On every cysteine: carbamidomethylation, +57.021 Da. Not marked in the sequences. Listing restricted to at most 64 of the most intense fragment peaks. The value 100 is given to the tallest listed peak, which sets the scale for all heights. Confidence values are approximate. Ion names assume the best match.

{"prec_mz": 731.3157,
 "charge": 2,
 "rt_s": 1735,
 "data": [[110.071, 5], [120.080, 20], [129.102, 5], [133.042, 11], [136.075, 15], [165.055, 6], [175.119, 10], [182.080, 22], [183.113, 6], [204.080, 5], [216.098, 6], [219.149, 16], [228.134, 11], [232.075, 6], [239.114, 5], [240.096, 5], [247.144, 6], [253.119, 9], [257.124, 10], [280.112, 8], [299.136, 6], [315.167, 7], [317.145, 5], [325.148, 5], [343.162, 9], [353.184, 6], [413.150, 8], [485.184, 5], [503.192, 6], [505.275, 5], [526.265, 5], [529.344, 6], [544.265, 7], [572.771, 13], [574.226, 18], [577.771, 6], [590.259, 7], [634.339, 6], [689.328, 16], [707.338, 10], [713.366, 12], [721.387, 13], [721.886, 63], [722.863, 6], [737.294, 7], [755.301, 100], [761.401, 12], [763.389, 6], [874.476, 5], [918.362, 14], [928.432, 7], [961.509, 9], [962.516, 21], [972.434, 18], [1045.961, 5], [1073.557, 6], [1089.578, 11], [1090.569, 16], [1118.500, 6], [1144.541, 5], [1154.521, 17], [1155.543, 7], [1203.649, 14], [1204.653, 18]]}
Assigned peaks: {"182.080": "y1 +Y", "253.119": "y2 +A", "413.150": "y3 +C", "755.301": "y7", "918.362": "y8 +Y", "228.134": "b3 +GAV", "315.167": "b4 +S", "544.265": "b6 +QT", "707.338": "b7 +Y", "737.294": "y7-18", "526.265": "b6-18", "689.328": "b7-18", "299.136": "SQT-18 internal", "317.145": "SQT internal", "343.162": "PSGT internal", "503.192": "PSGTC internal", "574.226": "PSGTCA internal", "133.042": "C(cam) immonium", "136.075": "Y immonium"}
Proposed peptide: GAVSQTYPSGTCAY (prob. 0.99)
Mods: only the fixed ones; Molecular formula: C62H92N16O23S; Calculated mass: 1460.6242 Da; Bond coverage: 7 of 13; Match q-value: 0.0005; Species: Homo sapiens; Peptide ends: one end was not made by the enzyme; Order taken from the database: G1-V3, Q5-T6, P8-T11

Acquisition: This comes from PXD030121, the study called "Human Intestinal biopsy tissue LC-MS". Sample origin: Homo sapiens. enzyme=trypsin. The peptide ions were fragmented by HCD; the mass spectrometer was Orbitrap Exploris 480.